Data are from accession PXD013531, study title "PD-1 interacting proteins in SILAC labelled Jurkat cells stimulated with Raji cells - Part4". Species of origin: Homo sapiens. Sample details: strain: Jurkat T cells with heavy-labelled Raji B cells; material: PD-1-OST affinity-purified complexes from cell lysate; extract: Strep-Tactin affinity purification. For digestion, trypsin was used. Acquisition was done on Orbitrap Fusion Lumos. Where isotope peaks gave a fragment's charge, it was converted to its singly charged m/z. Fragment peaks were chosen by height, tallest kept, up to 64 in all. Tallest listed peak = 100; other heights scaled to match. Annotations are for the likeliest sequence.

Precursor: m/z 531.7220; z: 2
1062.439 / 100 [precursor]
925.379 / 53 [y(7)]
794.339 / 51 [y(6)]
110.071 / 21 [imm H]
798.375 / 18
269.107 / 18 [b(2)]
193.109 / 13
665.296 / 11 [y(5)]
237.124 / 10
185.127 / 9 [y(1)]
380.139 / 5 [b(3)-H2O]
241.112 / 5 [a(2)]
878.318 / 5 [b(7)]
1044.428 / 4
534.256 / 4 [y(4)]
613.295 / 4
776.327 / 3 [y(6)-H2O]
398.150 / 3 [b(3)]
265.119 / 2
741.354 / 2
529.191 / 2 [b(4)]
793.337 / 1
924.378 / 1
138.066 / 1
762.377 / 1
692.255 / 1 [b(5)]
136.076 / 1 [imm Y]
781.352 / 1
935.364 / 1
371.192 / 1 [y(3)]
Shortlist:
1) HMEMYADR(+10) (0.99)
Modified residues: a heavy SILAC label on R8
Theoretical neutral mass: 1061.4298 Da
Intensity explained: 82%
Bond coverage: 6 of 7
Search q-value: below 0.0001
Taxon: Homo sapiens
Residues whose order the peaks leave open: A6-D7